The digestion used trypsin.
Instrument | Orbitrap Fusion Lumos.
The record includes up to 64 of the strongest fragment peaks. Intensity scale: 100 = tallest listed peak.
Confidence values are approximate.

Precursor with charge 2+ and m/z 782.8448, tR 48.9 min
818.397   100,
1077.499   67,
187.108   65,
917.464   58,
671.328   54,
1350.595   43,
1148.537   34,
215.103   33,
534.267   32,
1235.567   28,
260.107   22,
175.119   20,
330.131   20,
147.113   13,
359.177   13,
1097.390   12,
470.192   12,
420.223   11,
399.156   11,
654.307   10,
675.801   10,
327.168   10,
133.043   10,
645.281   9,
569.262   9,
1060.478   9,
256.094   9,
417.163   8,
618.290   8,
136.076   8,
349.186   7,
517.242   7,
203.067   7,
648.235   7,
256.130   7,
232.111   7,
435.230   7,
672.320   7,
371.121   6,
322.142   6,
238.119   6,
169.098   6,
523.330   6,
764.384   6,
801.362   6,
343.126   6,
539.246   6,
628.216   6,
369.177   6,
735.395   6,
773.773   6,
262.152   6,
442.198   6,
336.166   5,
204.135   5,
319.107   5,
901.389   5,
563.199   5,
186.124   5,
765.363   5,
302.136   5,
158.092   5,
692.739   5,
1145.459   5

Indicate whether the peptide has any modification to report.
Yes, the peptide is modified: carbamidomethylation on C6.

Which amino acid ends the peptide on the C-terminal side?
R (arginine).

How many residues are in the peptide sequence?
14 amino acid residues.

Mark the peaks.
y1 +R = 175.119, y2 +S = 262.152, y3 +S = 349.186, y4 +A = 420.223, y5 +N = 534.267, y6 +H = 671.328, y7 +F = 818.397, y8 +V = 917.464, y9 +C(cam) = 1077.499, y9^2 = 539.246, y10 +A = 1148.537, y11 +S = 1235.567, y11^2 = 618.290, y12 +D = 1350.595, y12^2 = 675.801, b2 +DV = 215.103, b3 +D = 330.131, b4 +S = 417.163, b6 +AC(cam) = 648.235, y1-17 = 158.092, y5-17 = 517.242, y6-17 = 654.307, y7-17 = 801.362, y9-17 = 1060.478, b4-18 = 399.156, b5-18 = 470.192, a2 = 187.108, a3 = 302.136, internal DS = 203.067, internal C(cam)V-28 = 232.111, internal C(cam)V = 260.107, internal SAC(cam) = 319.107, C(cam) immonium = 133.043

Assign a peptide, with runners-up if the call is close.
DVDSAC(cam)VFHNASSR (very high)

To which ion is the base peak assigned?
The peak at m/z 818.397 is the ion y7, which here means the last 7 residues (FHNASSR), charge 1+.

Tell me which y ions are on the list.
y1, y2, y3, y4, y5, y6, y7, y8, y9, y10, y11 and y12.